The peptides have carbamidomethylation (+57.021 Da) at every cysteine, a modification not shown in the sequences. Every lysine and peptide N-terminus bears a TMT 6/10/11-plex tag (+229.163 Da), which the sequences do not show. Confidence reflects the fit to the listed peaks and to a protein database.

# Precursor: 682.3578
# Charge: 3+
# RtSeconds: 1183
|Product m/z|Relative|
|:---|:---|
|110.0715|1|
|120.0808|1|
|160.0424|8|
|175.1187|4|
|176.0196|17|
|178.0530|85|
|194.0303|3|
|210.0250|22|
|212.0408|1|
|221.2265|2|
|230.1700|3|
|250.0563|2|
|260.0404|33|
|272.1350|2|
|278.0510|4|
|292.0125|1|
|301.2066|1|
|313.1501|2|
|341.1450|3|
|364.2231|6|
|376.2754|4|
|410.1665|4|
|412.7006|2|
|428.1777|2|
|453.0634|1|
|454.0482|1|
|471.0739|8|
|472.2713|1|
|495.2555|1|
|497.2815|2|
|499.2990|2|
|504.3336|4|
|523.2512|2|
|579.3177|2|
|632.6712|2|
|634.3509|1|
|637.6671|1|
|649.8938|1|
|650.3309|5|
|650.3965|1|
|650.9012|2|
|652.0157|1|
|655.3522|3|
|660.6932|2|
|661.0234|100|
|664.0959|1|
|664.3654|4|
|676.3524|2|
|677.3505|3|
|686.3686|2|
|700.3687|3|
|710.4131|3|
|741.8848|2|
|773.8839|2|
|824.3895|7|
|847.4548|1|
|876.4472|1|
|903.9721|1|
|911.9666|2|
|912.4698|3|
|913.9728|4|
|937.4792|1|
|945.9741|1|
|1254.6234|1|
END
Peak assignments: y1 +R (175.1187) | y4 +PLN (499.2990) | b1 +A (301.2066) | b4 +GGG (472.2713) | b6++ +VR (364.2231) | b10++ (579.3177) | b13++ +GGQ (700.3687) | b14++ +M(+15.99) (773.8839) | y2-NH3 (272.1350) | y12-CH4SO (1254.6234) | b6-NH3 (710.4131) | prec-CH4SO+++ (661.0234) | prec-H2O+++ (676.3524) | imm. F (120.0808) | cleaved tag (230.1700)
ID: AGGGVRPGFEGGQM(+15.99)PLNR
ID confidence: 0.90
PTMs: oxidation on M14
Calculated mass: 2044.0475 Da
Mass error: +2.0 ppm
Bonds covered: 7 of 17
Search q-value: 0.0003
From protein: Large ribosomal subunit protein uL15 (rplO, A0A6P1ZGD1)
Organism: Oceanidesulfovibrio marinus

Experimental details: Origin (species): Oceanidesulfovibrio marinus. The sample: run type: fraction series; strain: CS1; material: cells. Digestion protease: trypsin. Instrument = Q Exactive Plus; fragmentation = HCD.